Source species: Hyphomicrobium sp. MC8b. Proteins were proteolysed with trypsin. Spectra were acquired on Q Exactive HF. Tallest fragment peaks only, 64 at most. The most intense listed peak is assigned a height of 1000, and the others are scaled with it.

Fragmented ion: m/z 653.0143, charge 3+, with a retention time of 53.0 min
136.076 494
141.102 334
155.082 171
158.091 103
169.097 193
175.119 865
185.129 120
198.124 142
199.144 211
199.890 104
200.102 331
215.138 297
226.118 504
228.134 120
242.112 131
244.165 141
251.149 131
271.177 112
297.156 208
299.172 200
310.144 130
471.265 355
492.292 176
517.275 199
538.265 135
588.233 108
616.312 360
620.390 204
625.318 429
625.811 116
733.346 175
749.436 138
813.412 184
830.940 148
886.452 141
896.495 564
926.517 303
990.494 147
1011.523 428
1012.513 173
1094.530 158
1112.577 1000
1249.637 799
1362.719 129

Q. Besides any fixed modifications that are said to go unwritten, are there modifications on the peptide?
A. No, none to report.

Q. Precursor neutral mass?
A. Multiplying (m/z − 1.00728) by 3 gives a neutral mass of 1956.021 Da.

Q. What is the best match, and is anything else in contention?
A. APQAAGVIHTDFEKGFIR
P(correct): 0.99

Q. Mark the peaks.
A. 175.119 (y1), 492.292 (y4), 620.390 (y5), 749.436 (y6), 896.495 (y7), 1011.523 (y8), 1112.577 (y9), 1249.637 (y10), 625.318 (y10²⁺), 1362.719 (y11), 830.940 (y15²⁺), 169.097 (b2), 297.156 (b3), 158.091 (y1-NH3), 271.177 (y2-NH3), 616.312 (y10-H2O²⁺), 886.452 (y16-NH3²⁺), 141.102 (a2), 198.124 (internal-PQ-CO), 200.102 (internal-QA), 226.118 (internal-PQ), 228.134 (internal-AGV), 251.149 (internal-IH), 299.172 (internal-AAGV)

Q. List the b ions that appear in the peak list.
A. b2 and b3.

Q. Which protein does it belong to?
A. Ribosome-binding ATPase YchF (ychF, N0BFL8, Hyphomicrobium denitrificans), residues 303 to 320.

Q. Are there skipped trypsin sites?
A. Count: 1. Location: after K14.

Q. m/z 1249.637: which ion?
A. Peak at m/z 1249.637, assigned y10: the last 10 residues (HTDFEKGFIR), charge 1+.